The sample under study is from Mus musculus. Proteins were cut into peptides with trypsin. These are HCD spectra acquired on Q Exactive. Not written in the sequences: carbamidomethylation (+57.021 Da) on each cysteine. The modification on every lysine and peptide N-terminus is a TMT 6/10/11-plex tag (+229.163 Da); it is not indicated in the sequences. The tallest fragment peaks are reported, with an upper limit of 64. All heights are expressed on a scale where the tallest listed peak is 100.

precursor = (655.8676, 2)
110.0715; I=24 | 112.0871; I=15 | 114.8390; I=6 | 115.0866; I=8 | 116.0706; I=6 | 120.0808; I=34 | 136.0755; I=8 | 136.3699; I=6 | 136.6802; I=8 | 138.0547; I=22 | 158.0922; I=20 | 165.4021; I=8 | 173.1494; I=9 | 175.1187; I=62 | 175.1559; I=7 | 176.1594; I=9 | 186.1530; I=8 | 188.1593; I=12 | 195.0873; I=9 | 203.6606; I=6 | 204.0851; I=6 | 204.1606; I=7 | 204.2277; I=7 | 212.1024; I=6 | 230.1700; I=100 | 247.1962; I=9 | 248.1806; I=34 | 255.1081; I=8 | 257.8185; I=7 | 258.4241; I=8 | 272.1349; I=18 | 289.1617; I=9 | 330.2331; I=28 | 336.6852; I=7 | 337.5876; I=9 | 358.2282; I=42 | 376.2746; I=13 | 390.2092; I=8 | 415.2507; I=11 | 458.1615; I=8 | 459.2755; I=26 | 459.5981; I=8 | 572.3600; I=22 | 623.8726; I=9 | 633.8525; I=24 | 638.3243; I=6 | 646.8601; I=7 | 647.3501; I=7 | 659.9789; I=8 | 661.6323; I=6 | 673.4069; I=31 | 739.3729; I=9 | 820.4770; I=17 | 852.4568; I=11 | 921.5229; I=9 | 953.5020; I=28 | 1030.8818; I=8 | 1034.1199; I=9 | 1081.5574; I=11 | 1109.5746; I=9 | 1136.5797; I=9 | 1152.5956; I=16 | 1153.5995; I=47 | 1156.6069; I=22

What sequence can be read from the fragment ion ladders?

The precursor at m/z 655.8676 with charge 2+ has a neutral mass of 1309.721 Da.

y series from the C-terminal end, starting value H2O + H+ (19.018):
y1 175.1187: +156.1009 = R
y2 289.1617: +114.0430 = N
y3 390.2092: +101.0475 = T
y5 638.3243: +248.1151 = tentatively F + T, order unknown
y6 739.3729: +101.0486 = T
y7 852.4568: +113.0839 = L/I
y8 953.5020: +101.0452 = T
How far from the last y ion to MH+? 357.23 = Q with the terminal +229.16

Beginning at a proton (1.007), read the b ions from the N-terminus:
b1 358.2282: +357.2209 = Q with the terminal +229.16
b2 459.2755: +101.0473 = T
b3 572.3600: +113.0845 = L/I
b4 673.4069: +101.0469 = T
b5 820.4770: +147.0701 = F
b6 921.5229: +101.0459 = T
Last b ion to whole peptide (MH+, less water): 371.19 = a stretch that the mass alone does not identify

Peptide matched to the spectrum: QTLTFTTNR, computed mass 1309.719 Da. The ladders do not distinguish L from I.

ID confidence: confident, 99%
Identified fragments: 175.1187: y1 | 289.1617: y2 | 390.2092: y3 | 638.3243: y5 | 739.3729: y6 | 852.4568: y7 | 953.5020: y8 | 358.2282: b1 | 459.2755: b2 | 572.3600: b3 | 673.4069: b4 | 820.4770: b5 | 921.5229: b6 | 158.0922: y1-NH3 | 272.1349: y2-NH3 | 330.2331: a1 | 646.8601: precursor-H2O 2+ | 647.3501: precursor-NH3 2+ | 112.0871: imm. R-NH3 | 120.0808: imm. F | 230.1700: cleaved tag